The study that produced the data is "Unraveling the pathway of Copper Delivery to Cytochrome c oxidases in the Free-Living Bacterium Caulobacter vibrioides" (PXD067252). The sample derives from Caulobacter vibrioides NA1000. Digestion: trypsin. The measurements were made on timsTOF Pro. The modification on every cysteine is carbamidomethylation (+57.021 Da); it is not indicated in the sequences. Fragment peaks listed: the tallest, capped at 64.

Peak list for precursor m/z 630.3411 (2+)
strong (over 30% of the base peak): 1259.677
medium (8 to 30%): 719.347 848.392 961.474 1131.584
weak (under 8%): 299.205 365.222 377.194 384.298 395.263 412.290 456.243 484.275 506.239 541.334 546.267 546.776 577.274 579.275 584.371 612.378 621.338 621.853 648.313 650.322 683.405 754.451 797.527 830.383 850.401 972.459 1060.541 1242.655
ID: KAVLEAAAEAMR - 99%
PTMs: none
Calculated monoisotopic mass: 1258.6704 Da
Precursor mass error: -2.1 ppm
Matched intensity: 90%
Cleavages seen: 9 of 11
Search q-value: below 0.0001
Protein: site-specific DNA-methyltransferase (adenine-specific) (CCNA_00869, A0A0H3C6H9)
Species: Caulobacter vibrioides
Measured neutral mass: 1258.668 Da
Fragment matches: p = 1259.677 | y8 = 848.392 | y7 = 719.347 | y9 = 961.474 | y11 = 1131.584 | y10 = 1060.541 | y6 = 648.313 | b5 = 541.334 | b4 = 412.290 | y5 = 577.274 | a4 = 384.298 | a6 = 584.371 | y4 = 506.239 | b3 = 299.205 | b7 = 683.405 | y3 = 377.194 | b4-NH3 = 395.263 | b8 = 754.451 | y8-H2O = 830.383 | b6 = 612.378 | p-H2O++ = 621.338